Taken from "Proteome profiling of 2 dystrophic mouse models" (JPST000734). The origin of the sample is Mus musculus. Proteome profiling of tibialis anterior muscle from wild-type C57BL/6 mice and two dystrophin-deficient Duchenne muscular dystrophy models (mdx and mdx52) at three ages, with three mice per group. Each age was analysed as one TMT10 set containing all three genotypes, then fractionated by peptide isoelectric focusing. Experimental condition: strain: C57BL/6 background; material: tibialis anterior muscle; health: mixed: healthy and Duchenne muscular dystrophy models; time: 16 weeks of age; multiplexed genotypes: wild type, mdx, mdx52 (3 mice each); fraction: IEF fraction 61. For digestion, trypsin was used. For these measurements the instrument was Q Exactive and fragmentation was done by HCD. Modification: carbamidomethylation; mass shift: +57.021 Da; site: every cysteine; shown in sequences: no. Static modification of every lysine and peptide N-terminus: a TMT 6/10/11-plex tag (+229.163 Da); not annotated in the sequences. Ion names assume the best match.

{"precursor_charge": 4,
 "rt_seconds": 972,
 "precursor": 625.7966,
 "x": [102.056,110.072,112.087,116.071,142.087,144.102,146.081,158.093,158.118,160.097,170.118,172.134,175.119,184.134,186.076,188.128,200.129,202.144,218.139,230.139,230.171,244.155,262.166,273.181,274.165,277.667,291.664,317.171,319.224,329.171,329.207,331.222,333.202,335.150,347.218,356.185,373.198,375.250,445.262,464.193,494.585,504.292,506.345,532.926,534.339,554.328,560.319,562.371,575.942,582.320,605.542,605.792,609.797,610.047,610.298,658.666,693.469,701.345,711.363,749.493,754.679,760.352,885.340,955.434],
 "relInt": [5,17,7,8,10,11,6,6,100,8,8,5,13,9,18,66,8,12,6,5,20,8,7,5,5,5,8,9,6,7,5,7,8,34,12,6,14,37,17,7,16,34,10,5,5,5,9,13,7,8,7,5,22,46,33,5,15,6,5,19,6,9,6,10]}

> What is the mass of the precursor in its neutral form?
By the relation M = (m/z − 1.00728) × 4, M is 2499.157 Da.

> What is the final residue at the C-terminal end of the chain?
Arginine (R).

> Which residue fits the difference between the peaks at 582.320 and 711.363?
The residue matching the gap of 129.043 is glutamate (E), residue mass 129.043.

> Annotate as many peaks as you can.
175.119: y1, 335.150: y2, 464.193: y3, 885.340: y6, 331.222: b1, 445.262: b2, 582.320: b3, 291.664: b3^2, 711.363: b4, 356.185: b4^2, 955.434: b6, 158.093: y1-NH3, 554.328: a3, 609.797: p-CH4SO^4, 102.056: E immonium, 110.072: H immonium, 112.087: R-NH3 immonium, 230.171: cleaved tag, 610.047: p-CH4SO^4 M+1, 610.298: p-CH4SO^4 M+2

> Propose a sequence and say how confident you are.
TNHEEDKM[Oxidation]RYEEECR
Confidence in the match: 0.99